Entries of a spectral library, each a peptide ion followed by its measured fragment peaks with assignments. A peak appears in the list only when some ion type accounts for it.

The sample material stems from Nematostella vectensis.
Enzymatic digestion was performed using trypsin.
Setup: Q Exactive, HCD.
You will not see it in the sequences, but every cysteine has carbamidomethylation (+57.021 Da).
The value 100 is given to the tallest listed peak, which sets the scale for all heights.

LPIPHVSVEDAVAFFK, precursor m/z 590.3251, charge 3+
m/z=129.1025; y=100; label=y(1)-H2O / m/z=130.0863; y=20; label=y(1)-NH3 / m/z=147.1126; y=36; label=y(1) / m/z=183.1494; y=71; label=a(2) / m/z=211.1436; y=52; label=b(2) / m/z=294.1813; y=32; label=y(2)
m/z=334.1875; y=19; label=int PHV / m/z=441.2499; y=23; label=y(3) / m/z=512.2886; y=38; label=y(4) / m/z=674.8513; y=25; label=y(12)²⁺ / m/z=723.3748; y=67; label=y(13)²⁺ / m/z=797.4181; y=34; label=y(7)
m/z=926.4632; y=19; label=y(8) / m/z=1112.5587; y=36; label=y(10) / m/z=1211.6266; y=41; label=y(11)
Confidence: confident

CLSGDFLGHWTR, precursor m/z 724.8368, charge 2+
m/z=110.0716; y=25; label=imm(H) / m/z=120.0809; y=47; label=imm(F) / m/z=133.0430; y=11; label=a(1) / m/z=175.1190; y=28; label=y(1) / m/z=246.1268; y=100; label=a(2) / m/z=274.1215; y=26; label=b(2)
m/z=361.1526; y=14; label=b(3) / m/z=588.2818; y=20; label=y(10)²⁺ / m/z=656.3291; y=29; label=y(5) / m/z=769.4065; y=14; label=y(6) / m/z=916.4713; y=19; label=y(7) / m/z=1088.5242; y=17; label=y(9)
m/z=1175.5588; y=55; label=y(10)
Confidence: fairly confident

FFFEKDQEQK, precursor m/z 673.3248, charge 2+
m/z=120.0809; y=100; label=imm(F) / m/z=129.1023; y=67; label=y(1)-H2O / m/z=130.0863; y=19; label=y(1)-NH3 / m/z=147.1127; y=34; label=y(1) / m/z=257.1610; y=9; label=y(2)-H2O / m/z=258.1442; y=16; label=y(2)-NH3
m/z=267.1487; y=80; label=a(2) / m/z=275.1710; y=12; label=y(2) / m/z=295.1439; y=44; label=b(2) / m/z=526.2556; y=33; label=y(8)²⁺ / m/z=532.2733; y=8; label=y(4) / m/z=599.7897; y=24; label=y(9)²⁺
m/z=647.2972; y=16; label=y(5) / m/z=775.3940; y=17; label=y(6) / m/z=904.4351; y=17; label=y(7) / m/z=1051.5027; y=36; label=y(8)
Confidence: confident